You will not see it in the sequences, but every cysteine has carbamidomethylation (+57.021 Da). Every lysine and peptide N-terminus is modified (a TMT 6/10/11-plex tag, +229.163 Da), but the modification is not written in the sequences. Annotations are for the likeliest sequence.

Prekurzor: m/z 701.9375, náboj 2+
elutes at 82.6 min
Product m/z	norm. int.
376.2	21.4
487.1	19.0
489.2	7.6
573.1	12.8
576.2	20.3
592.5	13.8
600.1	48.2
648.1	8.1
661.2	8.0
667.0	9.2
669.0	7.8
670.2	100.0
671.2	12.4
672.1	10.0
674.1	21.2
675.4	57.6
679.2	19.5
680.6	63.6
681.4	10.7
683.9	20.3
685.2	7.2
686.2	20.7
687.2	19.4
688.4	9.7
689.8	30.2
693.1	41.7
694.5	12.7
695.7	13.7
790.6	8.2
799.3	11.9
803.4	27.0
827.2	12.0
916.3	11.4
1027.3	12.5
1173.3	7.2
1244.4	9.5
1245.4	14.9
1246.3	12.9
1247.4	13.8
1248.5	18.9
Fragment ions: 600.1 = b4, 693.1 = precursor-H2O++, 803.4 = y5, 376.2 = y1, 576.2 = y3, 487.1 = b3, 1027.3 = b8, 799.3 = a6, 489.2 = y2
Best hit: GAELVQSLK
P(correct): 0.99
PTMs: only the fixed ones | Formula: C57[13C]8H113N13[15N]2O18 | Calculated monoisotopic mass: 1401.8597 Da | Error: +0.5 ppm | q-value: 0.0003 | Protein match: SNF-related serine/threonine-protein kinase (Snrk, Q8VDU5) | Location: 643-651 | Protein's organism: Mus musculus | Neutral mass: 1401.860 Da | Order not shown by the fragments: G1-E3, V5-Q6

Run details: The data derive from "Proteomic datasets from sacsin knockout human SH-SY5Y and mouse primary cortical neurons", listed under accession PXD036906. Sample from Mus musculus. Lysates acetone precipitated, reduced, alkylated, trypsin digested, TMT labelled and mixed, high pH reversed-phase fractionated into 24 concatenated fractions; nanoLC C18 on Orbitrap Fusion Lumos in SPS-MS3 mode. Enzyme: trypsin. Fragmentation by CID. Fragment tolerance: 0.5 m/z.